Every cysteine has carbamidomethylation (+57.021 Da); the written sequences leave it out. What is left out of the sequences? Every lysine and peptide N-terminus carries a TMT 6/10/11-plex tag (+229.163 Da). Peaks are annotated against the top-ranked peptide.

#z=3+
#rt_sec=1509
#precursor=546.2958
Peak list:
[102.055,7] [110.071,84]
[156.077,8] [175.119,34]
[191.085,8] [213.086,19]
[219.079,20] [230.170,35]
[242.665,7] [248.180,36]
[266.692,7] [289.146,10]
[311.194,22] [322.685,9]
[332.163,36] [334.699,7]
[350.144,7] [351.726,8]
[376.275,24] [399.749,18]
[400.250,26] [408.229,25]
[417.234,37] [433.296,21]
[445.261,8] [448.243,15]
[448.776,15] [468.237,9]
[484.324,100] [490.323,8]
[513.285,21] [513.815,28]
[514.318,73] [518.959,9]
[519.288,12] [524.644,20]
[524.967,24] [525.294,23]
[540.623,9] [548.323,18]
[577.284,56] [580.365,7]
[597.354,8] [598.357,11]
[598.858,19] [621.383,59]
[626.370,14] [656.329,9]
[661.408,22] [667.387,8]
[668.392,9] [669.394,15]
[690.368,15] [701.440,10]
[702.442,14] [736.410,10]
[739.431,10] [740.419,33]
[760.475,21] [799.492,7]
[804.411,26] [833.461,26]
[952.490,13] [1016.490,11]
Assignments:
ion	m/z
y4	484.324
H immonium	110.071
y5	621.383
b3	577.284
y7 2+	417.234
whole tag	230.170
y1	175.119
y7	833.461
b5	804.411
y7-H2O 2+	408.229
y5 2+	311.194
b3-CH4SO	513.285
internal PD	213.086
b2	448.243
b4	690.368
b4-CH4SO	626.370
b7-CH4SO	952.490
b7	1016.490
y6	736.410
p-NH3 3+	540.623
y4 2+	242.665
internal PDH	350.144
E immonium	102.055
Possible sequences:
* AM(ox)ELNPDHPLVR [very high, 99%]
Modifications: oxidation on M2
Chemical formula: C68[13C]4H118N19[15N]O21S
Monoisotopic mass: 1635.8606 Da
Precursor error: +3.1 ppm
Cleavages seen: 8 of 11
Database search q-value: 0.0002
Species: Oceanidesulfovibrio marinus
Neutral mass: 1635.866 Da
Stretches of unproven order: A1-M2, P9-V11

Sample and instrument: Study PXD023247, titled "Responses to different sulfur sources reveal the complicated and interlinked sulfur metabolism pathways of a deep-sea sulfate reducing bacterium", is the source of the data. The sample was prepared from Oceanidesulfovibrio marinus. Sample conditions: run type: fraction series; strain: CS1; material: cells. enzyme=trypsin. Measured on Q Exactive Plus (HCD).